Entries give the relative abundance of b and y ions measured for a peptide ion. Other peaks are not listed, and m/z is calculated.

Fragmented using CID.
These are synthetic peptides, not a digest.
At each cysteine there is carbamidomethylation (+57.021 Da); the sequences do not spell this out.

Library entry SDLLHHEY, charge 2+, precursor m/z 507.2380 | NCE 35
182.0812[11] <y_1>
203.0663[9] <b_2>
293.1244[34] <y_4^2+>
311.1237[3] <y_2>
316.1503[43] <b_3>
349.6665[3] <y_5^2+>
352.1797[5] <b_6^2+>
406.2085[100] <y_6^2+>
416.7010[87] <b_7^2+>
429.2344[6] <b_4>
448.1827[35] <y_3>
463.7220[14] <y_7^2+>
566.2933[15] <b_5>
585.2416[71] <y_4>
698.3256[41] <y_5>
703.3522[33] <b_6>
811.4097[19] <y_6>
832.3948[18] <b_7>

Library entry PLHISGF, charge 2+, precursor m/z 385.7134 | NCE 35
166.0863[100] <y_1>
211.1441[2] <b_2>
223.1077[73] <y_2>
231.1472[1] <b_4^2+>
274.6632[20] <b_5^2+>
280.6450[4] <y_5^2+>
303.1739[32] <b_6^2+>
310.1397[54] <y_3>
348.2030[52] <b_3>
423.2238[18] <y_4>
461.2871[71] <b_4>
548.3191[64] <b_5>
560.2827[8] <y_5>
605.3406[74] <b_6>
673.3668[7] <y_6>

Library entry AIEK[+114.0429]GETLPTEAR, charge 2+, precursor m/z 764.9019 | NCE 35
246.1561[5] <y_2>
314.1711[1] <b_3>
371.6901[5] <b_6^2+>
375.1987[1] <y_3>
476.2463[2] <y_4>
556.3090[15] <b_4>
573.2991[100] <y_5>
608.3200[22] <y_10^2+>
613.3304[4] <b_5>
672.8413[19] <y_11^2+>
686.3832[19] <y_6>
729.3834[3] <y_12^2+>
742.3730[8] <b_6>
787.4308[20] <y_7>
843.4207[8] <b_7>
916.4734[8] <y_8>
956.5048[52] <b_8>
973.4949[42] <y_9>
1154.6052[1] <b_10>
1215.6328[3] <y_10>
1283.6478[5] <b_11>
1344.6754[2] <y_11>
1354.6849[3] <b_12>